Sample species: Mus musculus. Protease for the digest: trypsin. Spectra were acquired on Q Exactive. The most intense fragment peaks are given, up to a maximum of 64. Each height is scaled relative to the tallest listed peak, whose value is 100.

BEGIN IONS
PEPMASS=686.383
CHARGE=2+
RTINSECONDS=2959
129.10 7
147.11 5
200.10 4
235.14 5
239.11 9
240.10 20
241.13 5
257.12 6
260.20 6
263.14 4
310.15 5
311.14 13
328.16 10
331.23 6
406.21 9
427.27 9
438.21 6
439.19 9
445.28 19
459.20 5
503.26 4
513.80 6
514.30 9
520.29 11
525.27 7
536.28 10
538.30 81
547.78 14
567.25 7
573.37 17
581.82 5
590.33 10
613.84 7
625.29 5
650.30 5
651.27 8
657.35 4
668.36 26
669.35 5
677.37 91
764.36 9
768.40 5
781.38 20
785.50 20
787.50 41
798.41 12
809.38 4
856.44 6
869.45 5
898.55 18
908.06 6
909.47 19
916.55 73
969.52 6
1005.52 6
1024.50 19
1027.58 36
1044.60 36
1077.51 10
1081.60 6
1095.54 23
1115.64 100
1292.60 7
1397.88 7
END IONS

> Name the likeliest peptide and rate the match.
QQAQETLKNALK (prob. 99%)

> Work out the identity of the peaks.
- y1+, 147.11
- y2+, 260.20
- y3+, 331.23
- y4+, 445.28
- y5+, 573.37
- y7+, 787.50
- y8+, 916.55
- y9+, 1044.60
- y10+, 1115.64
- b2+, 257.12
- b3+, 328.16
- y1-H2O+, 129.10
- y4-H2O+, 427.27
- y9-NH3+, 1027.58
- y9-H2O++, 513.80
- y9-NH3++, 514.30
- y11-NH3++, 613.84
- b2-H2O+, 239.11
- b2-NH3+, 240.10
- b3-H2O+, 310.15
- b3-NH3+, 311.14
- b4-H2O+, 438.21
- b4-NH3+, 439.19
- b5-H2O+, 567.25
- b7-H2O+, 781.38
- b8-H2O+, 909.47
- b9-NH3+, 1024.50
- b10-NH3+, 1095.54
- b10-H2O++, 547.78
- parent-H2O++, 677.37
- QA internal, 200.10

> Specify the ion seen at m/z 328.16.
m/z 328.16 represents b3+, namely the first 3 residues (QQA), charge 1+.

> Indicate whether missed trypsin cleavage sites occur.
1 (after K8).